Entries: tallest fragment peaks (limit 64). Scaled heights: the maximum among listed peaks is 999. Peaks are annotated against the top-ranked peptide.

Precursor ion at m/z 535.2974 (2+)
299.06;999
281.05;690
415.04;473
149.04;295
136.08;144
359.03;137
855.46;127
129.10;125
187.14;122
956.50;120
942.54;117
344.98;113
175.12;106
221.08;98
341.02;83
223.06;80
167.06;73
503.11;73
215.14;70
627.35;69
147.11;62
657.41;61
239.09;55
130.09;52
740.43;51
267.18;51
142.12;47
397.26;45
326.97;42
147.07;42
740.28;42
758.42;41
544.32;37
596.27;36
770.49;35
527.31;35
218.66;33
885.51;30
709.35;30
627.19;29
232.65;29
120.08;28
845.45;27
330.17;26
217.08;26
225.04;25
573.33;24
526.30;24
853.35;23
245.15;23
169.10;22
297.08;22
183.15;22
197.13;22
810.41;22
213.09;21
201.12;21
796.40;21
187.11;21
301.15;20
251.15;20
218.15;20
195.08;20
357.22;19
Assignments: 147.11 y1 +K | 397.26 y3 +HL | 526.30 y4 +E | 627.35 y5 +T | 740.43 y6 +L | 855.46 y7 +D | 956.50 y8 +T | 215.14 b2 +IT | 330.17 b3 +D | 810.41 b7 | 129.10 y1-H2O | 130.09 y1-NH3 | 197.13 b2-H2O | 187.14 a2
Peptide call: ITDLTEHLK (confidence 0.90)
Monoisotopic mass: 1068.5815 Da; Mass error: -1.2 ppm; Share of listed intensity explained: 17%; Observed mass: 1068.580 Da

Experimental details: Proteins were cut into peptides with trypsin. Acquired on Q Exactive HF with HCD.